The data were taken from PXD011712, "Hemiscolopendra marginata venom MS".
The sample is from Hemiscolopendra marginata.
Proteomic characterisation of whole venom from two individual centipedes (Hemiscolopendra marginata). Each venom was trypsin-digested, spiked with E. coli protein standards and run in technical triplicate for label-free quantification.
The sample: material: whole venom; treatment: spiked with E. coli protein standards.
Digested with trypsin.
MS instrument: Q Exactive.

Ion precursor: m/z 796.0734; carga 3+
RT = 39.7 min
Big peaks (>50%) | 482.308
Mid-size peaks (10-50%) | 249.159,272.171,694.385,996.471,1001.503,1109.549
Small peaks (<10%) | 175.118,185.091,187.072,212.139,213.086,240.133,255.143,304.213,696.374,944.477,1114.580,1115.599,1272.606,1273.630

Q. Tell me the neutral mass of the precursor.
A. Evaluating 3 × (m/z − 1.00728) gives 2385.198 Da.

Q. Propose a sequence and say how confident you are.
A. KYQYLGENIYIGSYPDPIPR [99%]

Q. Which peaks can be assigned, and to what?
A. 175.12 -> y1, 272.17 -> y2, 482.31 -> y4, 694.39 -> y6, 944.48 -> y8, 1001.50 -> y9, 1114.58 -> y10, 696.37 -> b5, 996.47 -> b8, 1109.55 -> b9, 1272.61 -> b10, 255.14 -> y2-NH3, 185.09 -> internal PD-CO, 187.07 -> internal GE, 213.09 -> internal PD

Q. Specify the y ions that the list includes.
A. y1, y2, y4, y6, y8, y9 and y10.

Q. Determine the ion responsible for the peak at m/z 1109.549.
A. The peak at m/z 1109.549 is b9: the first 9 residues (KYQYLGENI), charge 1+.

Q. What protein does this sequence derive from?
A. Cysteine-rich venom protein (A0A646QI21), residues 98 to 117 (other genes whose proteins hold it: 4).

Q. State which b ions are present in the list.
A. b5, b8, b9 and b10.